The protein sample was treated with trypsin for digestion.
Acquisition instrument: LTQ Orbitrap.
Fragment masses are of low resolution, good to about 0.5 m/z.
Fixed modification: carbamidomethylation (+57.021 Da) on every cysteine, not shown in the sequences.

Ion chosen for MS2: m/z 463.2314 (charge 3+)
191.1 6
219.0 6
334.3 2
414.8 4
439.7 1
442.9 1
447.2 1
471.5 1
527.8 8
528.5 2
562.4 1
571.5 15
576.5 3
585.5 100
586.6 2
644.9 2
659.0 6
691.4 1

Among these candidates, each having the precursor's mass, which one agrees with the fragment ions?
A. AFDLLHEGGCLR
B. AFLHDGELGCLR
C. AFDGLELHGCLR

A, namely AFDLLHEGGCLR. Matches among the b and y ions: 10 for A, 4 for B and 6 for C.

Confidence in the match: 0.99
Ion assignments: y10^2 at 585.5 | y9^2 at 527.8 | y11^2 at 659.0 | b2 at 219.0 | a2 at 191.1 | y7^2 at 414.8 | y10-H2O^2 at 576.5 | b3 at 334.3 | y6 at 691.4